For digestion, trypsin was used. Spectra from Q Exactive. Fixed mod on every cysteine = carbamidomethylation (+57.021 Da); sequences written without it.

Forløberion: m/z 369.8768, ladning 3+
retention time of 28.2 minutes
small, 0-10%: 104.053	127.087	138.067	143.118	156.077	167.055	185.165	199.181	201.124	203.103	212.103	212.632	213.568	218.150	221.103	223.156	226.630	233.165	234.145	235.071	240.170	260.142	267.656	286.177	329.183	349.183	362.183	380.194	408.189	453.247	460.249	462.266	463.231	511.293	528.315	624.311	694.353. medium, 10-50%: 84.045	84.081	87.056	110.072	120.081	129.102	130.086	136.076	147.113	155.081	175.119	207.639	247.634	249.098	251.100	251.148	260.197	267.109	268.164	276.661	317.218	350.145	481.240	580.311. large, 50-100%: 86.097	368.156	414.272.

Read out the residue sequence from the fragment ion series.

Precursor m/z = 369.8768, charge = 3+, neutral mass = 1106.609 Da.

y fragments, read from the C-terminus, starting with one water and one proton (19.018):
y1 147.113: +128.095 = K
y2 260.197: +113.084 = L/I
y3 317.218: +57.021 = G
y4 414.272: +97.054 = P
y5 528.315: +114.043 = N
Last y -> MH+ (whole peptide): 579.30 = a gap, not read here

The b ions, taken from the N-terminus, build up from a proton (1.007):
b? 368.156: +367.149 = a gap, not read here
b? 481.240: +113.084 = L/I
b? 580.311: +99.071 = V
b? 694.353: +114.042 = N

The steps fix [367.149]LVNPGLK, where a mass stands for residues that they leave open. Any L could be I.

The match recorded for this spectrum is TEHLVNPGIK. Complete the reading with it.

TEH accounts for the 367.149 gap (calc. 367.149).
Total: 1106.608 Da calculated, 1106.609 Da from the precursor.

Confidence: near certain, 99%
Matched peaks:
147.113: y1+
260.197: y2+
317.218: y3+
414.272: y4+
207.639: y4++
528.315: y5+
368.156: b3+
481.240: b4+
580.311: b5+
694.353: b6+
129.102: y1-H2O+
130.086: y1-NH3+
511.293: y5-NH3+
350.145: b3-H2O+
463.231: b4-H2O+
203.103: a2+
453.247: a4+
127.087: PG-CO internal
155.081: PG internal
212.103: NP internal
249.098: EH-H2O internal
267.109: EH internal
268.164: PGI internal
362.183: EHL-H2O internal
380.194: EHL internal
84.045: immonium E-H2O
84.081: immonium K-NH3
86.097: immonium L/I
87.056: immonium N
110.072: immonium H